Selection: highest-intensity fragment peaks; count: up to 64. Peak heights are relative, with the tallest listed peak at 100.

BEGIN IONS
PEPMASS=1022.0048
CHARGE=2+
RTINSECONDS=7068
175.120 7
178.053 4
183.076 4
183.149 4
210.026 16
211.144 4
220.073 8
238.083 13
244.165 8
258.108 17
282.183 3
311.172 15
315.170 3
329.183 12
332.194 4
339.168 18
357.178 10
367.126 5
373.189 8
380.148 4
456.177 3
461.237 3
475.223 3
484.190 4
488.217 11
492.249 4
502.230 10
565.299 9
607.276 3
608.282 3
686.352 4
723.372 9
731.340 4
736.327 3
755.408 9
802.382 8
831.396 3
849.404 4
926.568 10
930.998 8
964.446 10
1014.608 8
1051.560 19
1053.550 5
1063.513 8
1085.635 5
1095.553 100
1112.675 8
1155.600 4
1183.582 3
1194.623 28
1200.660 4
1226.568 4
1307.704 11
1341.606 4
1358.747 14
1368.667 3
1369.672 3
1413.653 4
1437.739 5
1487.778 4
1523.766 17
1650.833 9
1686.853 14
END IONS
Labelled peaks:
ion	m/z
y10	1095.553
y11	1194.623
b4-H2O	339.168
b3	258.108
y14	1523.766
y15	1686.853
a4	329.183
y12	1307.704
b5-H2O	502.230
b4	357.178
y7	723.372
y5	565.299
int PFQ	373.189
int YSE	380.148
b2-H2O	183.076
b8	849.404
b7	736.327
b8-H2O	831.396
b6	607.276
Proposed sequence: EAGVYSEIVPFQSAAEAFK
Posterior probability: 0.99
Mods: none | Calculated monoisotopic mass: 2041.9997 Da | Error: -2.3 ppm | Intensity explained: 50% | Cleavages seen: 9 of 18 | Measured neutral mass: 2041.995 Da

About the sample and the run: The peptides come from proteins digested with trypsin. Instrument | Q Exactive.